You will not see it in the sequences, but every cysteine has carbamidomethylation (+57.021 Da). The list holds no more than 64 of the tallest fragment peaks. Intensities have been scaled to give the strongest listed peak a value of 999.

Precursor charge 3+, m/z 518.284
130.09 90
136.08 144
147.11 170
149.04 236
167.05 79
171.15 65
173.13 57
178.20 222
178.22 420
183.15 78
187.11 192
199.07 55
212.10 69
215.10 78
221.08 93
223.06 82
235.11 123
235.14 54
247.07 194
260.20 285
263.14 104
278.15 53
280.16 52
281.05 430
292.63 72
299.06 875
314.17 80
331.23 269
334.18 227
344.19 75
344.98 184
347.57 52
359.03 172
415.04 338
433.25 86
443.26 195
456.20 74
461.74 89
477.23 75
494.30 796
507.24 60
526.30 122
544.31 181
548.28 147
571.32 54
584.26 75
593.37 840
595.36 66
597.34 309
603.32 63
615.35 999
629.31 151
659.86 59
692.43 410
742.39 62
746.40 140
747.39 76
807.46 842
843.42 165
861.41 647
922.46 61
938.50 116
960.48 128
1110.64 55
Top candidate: K(+114.04)TVTAMDVVYALK
Assignment confidence: 99%
PTMs: a diglycine remnant of ubiquitin on K1; Chemical formula: C69H117N17O21S; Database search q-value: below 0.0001; Taxon: Homo sapiens; Measured neutral mass: 1551.830 Da
Annotated peaks:
147.11  y1
260.20  y2
331.23  y3
494.30  y4
593.37  y5
692.43  y6
807.46  y7
938.50  y8
344.19  b2
443.26  b3
544.31  b4
615.35  b5
861.41  b7
960.48  b8
130.09  y1-NH3
526.30  b4-H2O
597.34  b5-H2O
187.11  int DV-CO
215.10  int DV
235.11  int YA
235.14  int VY-CO
247.07  int MD
263.14  int VY
314.17  int DVV
334.18  int VYA
433.25  int VVYA
477.23  int DVVY
136.08  immonium Y

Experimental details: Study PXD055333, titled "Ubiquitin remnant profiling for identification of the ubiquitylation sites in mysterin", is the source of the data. The sample analysed here came from Homo sapiens. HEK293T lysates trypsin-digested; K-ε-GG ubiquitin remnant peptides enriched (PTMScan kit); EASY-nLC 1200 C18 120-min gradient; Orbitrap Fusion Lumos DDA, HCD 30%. Sample conditions: strain: HEK293T; material: cells; genotype: mysterin RZ finger mutant (H4509A) overexpression; extract: K-ε-GG ubiquitin remnant peptide enrichment. Proteolytic enzyme: trypsin. Spectra were acquired by HCD fragmentation; the instrument was Orbitrap Fusion Lumos.